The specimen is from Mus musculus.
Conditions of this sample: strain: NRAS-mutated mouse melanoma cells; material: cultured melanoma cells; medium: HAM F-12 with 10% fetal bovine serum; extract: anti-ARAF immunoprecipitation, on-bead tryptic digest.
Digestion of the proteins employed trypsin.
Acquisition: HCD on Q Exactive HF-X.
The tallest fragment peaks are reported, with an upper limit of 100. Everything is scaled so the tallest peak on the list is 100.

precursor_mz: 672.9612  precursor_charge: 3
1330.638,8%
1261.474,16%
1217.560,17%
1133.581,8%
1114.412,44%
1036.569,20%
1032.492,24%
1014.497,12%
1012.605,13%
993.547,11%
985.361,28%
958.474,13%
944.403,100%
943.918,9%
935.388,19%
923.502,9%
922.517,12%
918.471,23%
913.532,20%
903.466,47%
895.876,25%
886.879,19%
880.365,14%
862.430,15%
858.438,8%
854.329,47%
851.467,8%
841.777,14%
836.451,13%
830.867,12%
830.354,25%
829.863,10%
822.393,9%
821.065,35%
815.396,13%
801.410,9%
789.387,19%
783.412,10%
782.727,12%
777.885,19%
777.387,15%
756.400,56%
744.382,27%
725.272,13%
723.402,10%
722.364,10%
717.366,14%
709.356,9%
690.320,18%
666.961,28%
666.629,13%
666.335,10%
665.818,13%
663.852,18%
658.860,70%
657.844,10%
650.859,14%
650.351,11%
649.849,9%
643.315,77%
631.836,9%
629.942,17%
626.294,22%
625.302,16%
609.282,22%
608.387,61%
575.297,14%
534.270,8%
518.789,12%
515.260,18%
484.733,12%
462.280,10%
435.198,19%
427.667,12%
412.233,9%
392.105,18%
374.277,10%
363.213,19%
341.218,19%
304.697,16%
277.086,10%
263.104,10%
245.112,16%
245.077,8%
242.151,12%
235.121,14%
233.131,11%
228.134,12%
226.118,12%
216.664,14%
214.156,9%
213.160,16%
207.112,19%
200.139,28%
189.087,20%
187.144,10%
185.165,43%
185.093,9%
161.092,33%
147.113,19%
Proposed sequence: KPMSQEEMEFIQRGGPE and an aluminium ion in place of three protons (+23.958 Da), position not fixed by the fragments
Confidence in the match: good
Alternative assignments: none found
Assigned peaks:
- y2, 245.112
- y5, 515.260
- y6, 643.315
- y7, 756.400
- y8, 903.466
- y9, 1032.492
- b7, 854.329
- b7 2+, 427.667
- b8, 985.361
- b9, 1114.412
- b10, 1261.474
- b13 2+, 829.863
- b15 2+, 886.879
- y6-H2O, 625.302
- y6-NH3, 626.294
- y9-H2O, 1014.497
- parent-H2O 3+, 666.961